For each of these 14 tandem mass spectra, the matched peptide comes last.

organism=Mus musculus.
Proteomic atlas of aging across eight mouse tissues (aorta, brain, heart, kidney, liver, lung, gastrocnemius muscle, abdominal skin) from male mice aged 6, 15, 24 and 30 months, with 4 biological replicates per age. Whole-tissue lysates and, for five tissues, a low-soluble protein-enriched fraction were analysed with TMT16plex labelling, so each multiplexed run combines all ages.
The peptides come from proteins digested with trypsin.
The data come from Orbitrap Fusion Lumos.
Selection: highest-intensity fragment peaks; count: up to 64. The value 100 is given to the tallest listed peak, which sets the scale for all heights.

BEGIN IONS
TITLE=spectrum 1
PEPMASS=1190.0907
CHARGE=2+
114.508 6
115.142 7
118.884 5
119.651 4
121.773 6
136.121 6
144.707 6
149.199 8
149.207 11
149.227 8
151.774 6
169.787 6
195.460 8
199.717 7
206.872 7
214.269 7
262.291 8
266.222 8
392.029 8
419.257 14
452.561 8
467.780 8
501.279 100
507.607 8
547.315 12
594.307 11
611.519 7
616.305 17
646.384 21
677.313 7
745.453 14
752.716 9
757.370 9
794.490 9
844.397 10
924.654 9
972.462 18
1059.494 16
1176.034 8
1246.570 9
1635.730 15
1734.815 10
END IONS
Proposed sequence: [TMTpro]-NQVVSSTNGELNTDDPTAGR
Match probability: 0.90
Intensity explained: 37%
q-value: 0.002
Measured neutral mass: 2378.167 Da
Stretches of unproven order: S5-D14, P16-R20
Assignments:
419.26  b1
501.28  y5
547.32  b2
616.31  y6
646.38  b3
745.45  b4

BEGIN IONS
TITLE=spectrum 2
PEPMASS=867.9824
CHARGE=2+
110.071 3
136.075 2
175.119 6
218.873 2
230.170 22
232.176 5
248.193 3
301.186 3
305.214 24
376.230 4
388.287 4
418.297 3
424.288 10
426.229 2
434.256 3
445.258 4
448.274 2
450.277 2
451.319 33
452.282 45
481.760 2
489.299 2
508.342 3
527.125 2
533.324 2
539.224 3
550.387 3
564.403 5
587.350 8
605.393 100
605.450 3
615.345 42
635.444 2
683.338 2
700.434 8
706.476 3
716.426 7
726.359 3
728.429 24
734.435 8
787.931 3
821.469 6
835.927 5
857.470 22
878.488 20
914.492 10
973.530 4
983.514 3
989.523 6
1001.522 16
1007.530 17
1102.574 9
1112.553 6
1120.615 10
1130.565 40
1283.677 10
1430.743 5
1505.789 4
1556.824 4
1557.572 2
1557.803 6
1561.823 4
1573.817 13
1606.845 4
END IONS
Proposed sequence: [TMTpro]-FYIEGSEPGK[TMTpro]
Match probability: 0.99
Intensity explained: 77%
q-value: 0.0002
Measured neutral mass: 1733.950 Da
Stretches of unproven order: none
Assignments:
136.08  imm(Y)
305.21  tag ion
424.29  a1
451.32  y1
452.28  b1
508.34  y2
587.35  a2
605.39  y3
615.35  b2
700.43  a3
716.43  y4-H2O
728.43  b3
734.44  y4
821.47  y5
857.47  b4
878.49  y6
914.49  b5
973.53  a6
983.51  b6-H2O
989.52  y7-H2O
1001.52  b6
1007.53  y7
1102.57  a7
1112.55  b7-H2O
1120.62  y8
1130.57  b7
1283.68  y9

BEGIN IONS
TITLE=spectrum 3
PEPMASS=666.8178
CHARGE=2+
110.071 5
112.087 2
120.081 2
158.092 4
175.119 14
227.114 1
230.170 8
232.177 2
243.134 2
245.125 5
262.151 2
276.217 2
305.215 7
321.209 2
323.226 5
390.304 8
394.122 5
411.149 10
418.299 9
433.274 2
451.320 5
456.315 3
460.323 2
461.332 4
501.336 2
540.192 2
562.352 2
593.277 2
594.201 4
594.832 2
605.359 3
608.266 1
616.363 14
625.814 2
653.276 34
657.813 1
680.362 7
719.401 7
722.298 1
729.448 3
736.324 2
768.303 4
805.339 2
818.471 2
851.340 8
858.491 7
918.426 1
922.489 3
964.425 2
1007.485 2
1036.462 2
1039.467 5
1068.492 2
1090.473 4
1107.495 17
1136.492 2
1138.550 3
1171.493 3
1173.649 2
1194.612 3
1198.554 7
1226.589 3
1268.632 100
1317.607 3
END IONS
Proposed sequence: [+304.2071]-LM[+15.9949]DLEC[+45.9877]SR
Match probability: 0.90
Measured neutral mass: 1331.621 Da
Assignments:
112.09  imm(R-NH3)
158.09  y1-NH3
175.12  y1
245.13  y2-NH3
262.15  y2
305.22  tag ion
390.30  a1
394.12  y3-NH3
411.15  y3
418.30  b1
501.34  b2-CH4SO
540.19  y4
616.36  b3-CH4SO
653.28  y5
657.81  p-H2O^2
680.36  b3
729.45  b4-CH4SO
768.30  y6
851.34  y7-CH4SO
858.49  b5-CH4SO
922.49  b5
1007.49  b6-CH4SO

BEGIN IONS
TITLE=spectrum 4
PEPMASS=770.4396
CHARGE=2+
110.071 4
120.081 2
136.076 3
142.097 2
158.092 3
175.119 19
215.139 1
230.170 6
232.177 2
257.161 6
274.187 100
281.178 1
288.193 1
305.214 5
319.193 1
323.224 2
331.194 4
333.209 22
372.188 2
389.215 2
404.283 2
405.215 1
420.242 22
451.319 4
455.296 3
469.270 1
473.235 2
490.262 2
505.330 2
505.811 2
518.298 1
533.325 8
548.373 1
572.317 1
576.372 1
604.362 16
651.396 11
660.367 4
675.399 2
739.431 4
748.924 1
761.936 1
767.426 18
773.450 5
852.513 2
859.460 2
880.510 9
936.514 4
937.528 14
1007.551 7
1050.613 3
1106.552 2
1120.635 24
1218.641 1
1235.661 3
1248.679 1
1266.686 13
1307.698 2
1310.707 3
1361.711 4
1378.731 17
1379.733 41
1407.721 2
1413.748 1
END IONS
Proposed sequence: [TMTpro]-DIAYLGITDVR
Match probability: 0.99
Intensity explained: 66%
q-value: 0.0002
Measured neutral mass: 1538.865 Da
Stretches of unproven order: none
Assignments:
136.08  imm(Y)
158.09  y1-NH3
175.12  y1
215.14  int(IT)
257.16  y2-NH3
274.19  y2
305.21  tag ion
372.19  y3-NH3
389.22  y3
405.22  int(AYLG)
420.24  b1
473.24  y4-NH3
490.26  y4
505.33  a2
533.33  b2
576.37  a3
604.36  b3
660.37  y6
739.43  a4
767.43  b4
773.45  y7
852.51  a5
880.51  b5
936.51  y8
937.53  b6
1007.55  y9
1050.61  b7
1120.64  y10
1248.68  b9-H2O
1266.69  b9

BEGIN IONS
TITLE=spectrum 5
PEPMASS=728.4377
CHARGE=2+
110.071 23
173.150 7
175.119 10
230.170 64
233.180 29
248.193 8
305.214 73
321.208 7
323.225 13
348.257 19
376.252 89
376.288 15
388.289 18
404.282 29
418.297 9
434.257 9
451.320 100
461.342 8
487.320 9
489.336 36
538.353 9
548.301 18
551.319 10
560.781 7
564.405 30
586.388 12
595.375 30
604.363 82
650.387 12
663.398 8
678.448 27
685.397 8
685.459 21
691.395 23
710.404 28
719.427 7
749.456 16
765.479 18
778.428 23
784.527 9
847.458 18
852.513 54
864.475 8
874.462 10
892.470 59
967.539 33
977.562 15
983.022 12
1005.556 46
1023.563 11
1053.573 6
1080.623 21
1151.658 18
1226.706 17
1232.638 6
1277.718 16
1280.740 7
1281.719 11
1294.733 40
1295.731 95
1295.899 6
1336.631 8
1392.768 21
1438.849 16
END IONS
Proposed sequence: [TMTpro]-AIDSSNLK[TMTpro]
Match probability: 0.99
Intensity explained: 52%
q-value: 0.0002
Measured neutral mass: 1454.861 Da
Stretches of unproven order: none
Assignments:
305.21  tag ion
348.26  a1
376.25  b1
451.32  y1
461.34  a2
489.34  b2
564.41  y2
604.36  b3
663.40  a4
678.45  y3
691.40  b4
719.43  p-H2O^2
765.48  y4
778.43  b5
852.51  y5
864.48  a6
874.46  b6-H2O
892.47  b6
967.54  y6
977.56  a7
1005.56  b7
1080.62  y7

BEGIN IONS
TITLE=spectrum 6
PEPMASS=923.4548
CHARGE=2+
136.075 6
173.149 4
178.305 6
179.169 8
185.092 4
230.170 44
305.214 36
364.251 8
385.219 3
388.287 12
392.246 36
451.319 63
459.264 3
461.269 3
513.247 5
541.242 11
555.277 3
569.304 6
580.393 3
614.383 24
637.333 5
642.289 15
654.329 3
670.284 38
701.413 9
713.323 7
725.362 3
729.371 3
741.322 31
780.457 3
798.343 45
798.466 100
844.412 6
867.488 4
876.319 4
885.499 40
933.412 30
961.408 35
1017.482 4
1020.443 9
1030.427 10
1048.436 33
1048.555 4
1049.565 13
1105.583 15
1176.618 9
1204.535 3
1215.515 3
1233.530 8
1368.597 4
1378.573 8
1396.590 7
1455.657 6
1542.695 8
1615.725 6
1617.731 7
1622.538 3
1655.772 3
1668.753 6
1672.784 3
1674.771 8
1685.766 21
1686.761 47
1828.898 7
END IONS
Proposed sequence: [+304.2071]-SC[+45.9877]EAGYSPSYK[+304.2071]
Match probability: 0.90
Measured neutral mass: 1844.895 Da
Assignments:
136.08  imm(Y)
185.09  int(SP)
305.21  tag ion
364.25  a1
392.25  b1
451.32  y1
513.25  a2
541.24  b2
614.38  y2
642.29  a3
670.28  b3
701.41  y3
713.32  a4
741.32  b4
780.46  y4-H2O
798.34  b5
798.47  y4
867.49  y5-H2O
885.50  y5
933.41  a6
961.41  b6
1020.44  a7
1030.43  b7-H2O
1048.44  b7
1048.56  y6
1105.58  y7
1176.62  y8

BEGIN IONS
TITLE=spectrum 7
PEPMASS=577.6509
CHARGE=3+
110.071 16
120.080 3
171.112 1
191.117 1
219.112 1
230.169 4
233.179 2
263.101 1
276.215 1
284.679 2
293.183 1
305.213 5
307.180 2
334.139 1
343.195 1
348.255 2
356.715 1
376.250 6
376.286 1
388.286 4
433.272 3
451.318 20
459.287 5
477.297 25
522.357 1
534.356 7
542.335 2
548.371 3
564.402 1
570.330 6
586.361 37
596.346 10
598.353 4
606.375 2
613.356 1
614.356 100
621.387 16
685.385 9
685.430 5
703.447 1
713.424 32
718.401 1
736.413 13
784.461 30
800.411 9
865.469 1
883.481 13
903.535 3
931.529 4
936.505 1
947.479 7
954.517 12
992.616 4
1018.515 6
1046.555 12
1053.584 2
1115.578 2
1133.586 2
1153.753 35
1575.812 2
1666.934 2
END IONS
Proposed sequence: [TMTpro]-ATHVAFDSM[Oxidation]K[TMTpro]
Match probability: 0.99
Intensity explained: 83%
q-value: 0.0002
Measured neutral mass: 1729.931 Da
Stretches of unproven order: none
Assignments:
110.07  imm(H)
120.08  imm(F)
171.11  int(VA)
191.12  int(AF-CO)
219.11  int(AF)
263.10  int(FD)
305.21  tag ion
334.14  int(AFD)
343.20  y3^2
348.26  a1
376.25  b1
451.32  y1
459.29  b2-H2O
477.30  b2
534.36  y2-CH4SO
586.36  a3
596.35  b3-H2O
598.35  y2
614.36  b3
621.39  y3-CH4SO
685.39  y3
685.43  a4
713.42  b4
736.41  y4-CH4SO
784.46  b5
800.41  y4
883.48  y5-CH4SO
903.54  a6
931.53  b6
947.48  y5
954.52  y6-CH4SO
1018.52  y6
1046.56  b7
1053.58  y7-CH4SO
1115.58  b8-H2O
1133.59  b8

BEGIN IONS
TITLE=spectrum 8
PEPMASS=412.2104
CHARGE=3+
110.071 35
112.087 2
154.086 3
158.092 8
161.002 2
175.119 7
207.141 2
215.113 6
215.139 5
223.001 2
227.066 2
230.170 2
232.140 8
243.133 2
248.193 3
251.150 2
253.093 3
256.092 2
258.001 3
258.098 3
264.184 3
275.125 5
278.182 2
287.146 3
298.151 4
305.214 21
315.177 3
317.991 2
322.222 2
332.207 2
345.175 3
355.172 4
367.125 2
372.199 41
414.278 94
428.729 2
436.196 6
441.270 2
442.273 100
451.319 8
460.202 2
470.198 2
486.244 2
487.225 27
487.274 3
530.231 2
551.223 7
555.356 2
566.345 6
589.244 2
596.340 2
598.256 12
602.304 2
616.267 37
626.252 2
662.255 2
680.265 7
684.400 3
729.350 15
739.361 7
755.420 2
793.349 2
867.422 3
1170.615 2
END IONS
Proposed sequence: [TMTpro]-HIEDGM[Oxidation]GR
Match probability: 0.99
Intensity explained: 79%
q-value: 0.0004
Measured neutral mass: 1233.609 Da
Stretches of unproven order: none
Assignments:
110.07  imm(H)
112.09  imm(R-NH3)
158.09  y1-NH3
175.12  y1
215.11  y2-NH3
215.14  int(IE-CO)
232.14  y2
243.13  int(IE)
278.18  b2^2
305.21  tag ion
315.18  y3-CH4SO
372.20  y4-CH4SO
414.28  a1
428.73  b5^2
436.20  y4
442.27  b1
487.23  y5-CH4SO
551.22  y5
555.36  b2
616.27  y6-CH4SO
662.26  y6-H2O
680.27  y6
684.40  b3
729.35  y7-CH4SO
793.35  y7

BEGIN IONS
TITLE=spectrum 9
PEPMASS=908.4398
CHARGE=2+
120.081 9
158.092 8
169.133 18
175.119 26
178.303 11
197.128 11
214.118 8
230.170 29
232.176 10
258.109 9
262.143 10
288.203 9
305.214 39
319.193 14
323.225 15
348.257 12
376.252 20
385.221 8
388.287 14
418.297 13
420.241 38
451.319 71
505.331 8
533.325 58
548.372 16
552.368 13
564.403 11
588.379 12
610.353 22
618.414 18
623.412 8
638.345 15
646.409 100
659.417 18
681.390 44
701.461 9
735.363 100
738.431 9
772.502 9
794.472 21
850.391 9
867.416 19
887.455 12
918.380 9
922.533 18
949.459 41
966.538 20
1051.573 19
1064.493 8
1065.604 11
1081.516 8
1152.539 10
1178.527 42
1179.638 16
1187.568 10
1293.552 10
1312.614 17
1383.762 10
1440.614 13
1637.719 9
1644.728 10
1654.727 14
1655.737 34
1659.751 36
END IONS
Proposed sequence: [+304.2071]-AFDNDVDALC[+45.9877]NLR
Match probability: 0.90
Measured neutral mass: 1814.865 Da
Assignments:
120.08  imm(F)
158.09  y1-NH3
175.12  y1
288.20  y2
305.21  tag ion
348.26  a1
376.25  b1
385.22  y3-NH3
610.35  a3
638.35  b3
735.36  y6
850.39  y7
867.42  b5
949.46  y8
1064.49  y9
1081.52  b7
1152.54  b8
1178.53  y10
1293.55  y11
1440.61  y12

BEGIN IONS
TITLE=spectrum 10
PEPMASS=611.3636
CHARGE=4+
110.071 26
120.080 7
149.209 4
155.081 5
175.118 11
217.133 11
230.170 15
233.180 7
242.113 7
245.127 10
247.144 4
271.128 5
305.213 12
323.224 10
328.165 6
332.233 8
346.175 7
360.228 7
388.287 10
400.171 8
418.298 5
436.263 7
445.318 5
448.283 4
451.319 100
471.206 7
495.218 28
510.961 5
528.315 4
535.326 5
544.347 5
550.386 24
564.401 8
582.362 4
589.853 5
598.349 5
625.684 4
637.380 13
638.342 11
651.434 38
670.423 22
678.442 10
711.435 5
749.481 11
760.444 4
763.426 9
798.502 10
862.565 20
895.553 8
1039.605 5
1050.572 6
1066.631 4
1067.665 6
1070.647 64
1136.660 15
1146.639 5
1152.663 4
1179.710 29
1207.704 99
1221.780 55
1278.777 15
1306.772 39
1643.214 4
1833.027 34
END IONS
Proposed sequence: [TMTpro]-FADK[TMTpro]HVPGSPFTVK[TMTpro]
Match probability: 0.99
Intensity explained: 59%
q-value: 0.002
Measured neutral mass: 2441.425 Da
Stretches of unproven order: F1-D3, G8-S9
Assignments:
110.07  imm(H)
120.08  imm(F)
155.08  int(PG)
217.13  int(PF-CO)
242.11  int(PGS)
245.13  int(PF)
305.21  tag ion
328.17  int(PFT-H2O)
346.18  int(PFT)
436.26  b6^3
448.28  y5^2
451.32  y1
550.39  y2
638.34  b3
651.43  y3
798.50  y4
895.55  y5
1039.61  y7
1070.65  b4
1136.66  y8
1179.71  a5
1207.70  b5
1278.78  a6
1306.77  b6

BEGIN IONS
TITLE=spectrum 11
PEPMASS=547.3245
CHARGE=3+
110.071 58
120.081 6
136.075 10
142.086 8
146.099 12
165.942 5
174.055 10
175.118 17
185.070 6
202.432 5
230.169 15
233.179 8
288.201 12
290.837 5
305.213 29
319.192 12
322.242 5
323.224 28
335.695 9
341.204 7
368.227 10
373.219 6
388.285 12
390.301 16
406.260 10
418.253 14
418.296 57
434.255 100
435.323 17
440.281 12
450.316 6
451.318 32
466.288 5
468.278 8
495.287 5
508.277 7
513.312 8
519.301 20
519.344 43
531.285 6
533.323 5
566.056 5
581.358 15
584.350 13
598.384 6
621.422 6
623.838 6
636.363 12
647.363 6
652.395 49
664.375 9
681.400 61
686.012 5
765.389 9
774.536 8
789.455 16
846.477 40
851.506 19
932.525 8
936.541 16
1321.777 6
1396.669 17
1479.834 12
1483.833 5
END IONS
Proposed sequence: [TMTpro]-YLAHGLPAGAPLR
Match probability: 0.99
Intensity explained: 39%
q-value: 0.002
Measured neutral mass: 1638.952 Da
Stretches of unproven order: G9-P11
Assignments:
110.07  imm(H)
136.08  imm(Y)
175.12  y1
288.20  y2
305.21  tag ion
341.20  y7^2
368.23  y3-NH3
440.28  a1
468.28  b1
513.31  y5
581.36  b2
584.35  y6
652.40  b3
664.38  y7-NH3
681.40  y7
789.46  b4
846.48  b5
851.51  y9

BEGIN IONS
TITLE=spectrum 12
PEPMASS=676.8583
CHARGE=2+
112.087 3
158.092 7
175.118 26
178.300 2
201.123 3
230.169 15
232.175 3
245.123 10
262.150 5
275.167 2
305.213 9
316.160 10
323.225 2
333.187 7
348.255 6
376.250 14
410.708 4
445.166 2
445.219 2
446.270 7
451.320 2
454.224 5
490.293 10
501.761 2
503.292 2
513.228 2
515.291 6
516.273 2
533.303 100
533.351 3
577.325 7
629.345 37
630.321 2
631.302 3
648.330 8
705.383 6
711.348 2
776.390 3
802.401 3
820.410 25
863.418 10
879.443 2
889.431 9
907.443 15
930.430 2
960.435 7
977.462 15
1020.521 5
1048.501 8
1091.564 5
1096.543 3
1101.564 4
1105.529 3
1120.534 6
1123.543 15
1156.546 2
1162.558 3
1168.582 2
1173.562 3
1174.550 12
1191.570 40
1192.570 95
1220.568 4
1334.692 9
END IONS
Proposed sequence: [TMTpro]-ANSQDSLASR
Match probability: 0.99
Intensity explained: 54%
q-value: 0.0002
Measured neutral mass: 1351.702 Da
Stretches of unproven order: none
Assignments:
112.09  imm(R-NH3)
158.09  y1-NH3
175.12  y1
201.12  int(SL)
245.12  y2-NH3
262.15  y2
305.21  tag ion
316.16  y3-NH3
333.19  y3
348.26  a1
376.25  b1
445.17  int(NSQD)
446.27  y4
490.29  b2
515.29  y5-H2O
516.27  y5-NH3
533.30  y5
577.33  b3
630.32  y6-H2O
631.30  y6-NH3
648.33  y6
705.38  b4
776.39  y7
802.40  b5-H2O
820.41  b5
863.42  y8
879.44  a6
889.43  b6-H2O
907.44  b6
960.44  y9-NH3
977.46  y9
1020.52  b7
1091.56  b8

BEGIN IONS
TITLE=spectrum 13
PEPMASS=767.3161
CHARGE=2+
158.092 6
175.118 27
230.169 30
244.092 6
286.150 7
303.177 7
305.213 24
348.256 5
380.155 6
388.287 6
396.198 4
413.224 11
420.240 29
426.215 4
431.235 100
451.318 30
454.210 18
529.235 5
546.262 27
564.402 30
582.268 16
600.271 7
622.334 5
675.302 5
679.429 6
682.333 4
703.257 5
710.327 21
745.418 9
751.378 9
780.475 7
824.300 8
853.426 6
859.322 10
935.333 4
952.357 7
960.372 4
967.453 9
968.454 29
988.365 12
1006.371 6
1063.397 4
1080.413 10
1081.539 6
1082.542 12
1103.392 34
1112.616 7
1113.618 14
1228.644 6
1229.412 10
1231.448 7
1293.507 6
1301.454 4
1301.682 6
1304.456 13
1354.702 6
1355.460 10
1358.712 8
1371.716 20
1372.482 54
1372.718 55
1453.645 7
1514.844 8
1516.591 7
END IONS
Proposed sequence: [+304.2071]-C[+45.9877]QQC[+45.9877]EDQQR
Match probability: 0.90
Measured neutral mass: 1532.618 Da
Assignments:
158.09  y1-NH3
175.12  y1
286.15  y2-NH3
303.18  y2
305.21  tag ion
413.22  y3-H2O
426.22  a1
431.24  y3
454.21  b1
529.24  y4-NH3
546.26  y4
582.27  b2
675.30  y5
682.33  a3
710.33  b3
824.30  y6
859.32  b4
935.33  y7-NH3
952.36  y7
960.37  a5
988.37  b5
1063.40  y8-NH3
1080.41  y8
1103.39  b6
1231.45  b7

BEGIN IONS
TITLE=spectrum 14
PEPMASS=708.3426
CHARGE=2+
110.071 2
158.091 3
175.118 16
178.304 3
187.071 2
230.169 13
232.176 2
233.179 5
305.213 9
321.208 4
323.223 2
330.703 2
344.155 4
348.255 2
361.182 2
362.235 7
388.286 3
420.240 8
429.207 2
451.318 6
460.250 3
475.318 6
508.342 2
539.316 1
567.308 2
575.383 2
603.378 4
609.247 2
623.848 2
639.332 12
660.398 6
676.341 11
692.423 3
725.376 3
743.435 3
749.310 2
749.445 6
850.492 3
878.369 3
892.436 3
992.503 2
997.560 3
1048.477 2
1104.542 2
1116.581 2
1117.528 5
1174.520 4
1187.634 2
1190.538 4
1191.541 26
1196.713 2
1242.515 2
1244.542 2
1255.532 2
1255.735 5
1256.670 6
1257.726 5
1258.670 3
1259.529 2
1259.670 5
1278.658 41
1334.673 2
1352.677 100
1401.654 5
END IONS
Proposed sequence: [+304.2071]-GLQGM[+15.9949]C[+45.9877]VGER
Match probability: 0.90
Measured neutral mass: 1414.671 Da
Assignments:
158.09  y1-NH3
175.12  y1
305.21  tag ion
344.16  y3-NH3
361.18  y3
362.24  b1
460.25  y4
475.32  b2
575.38  a3
603.38  b3
609.25  y5
660.40  b4
676.34  p-CH4SO^2
743.44  b5-CH4SO
892.44  b6-CH4SO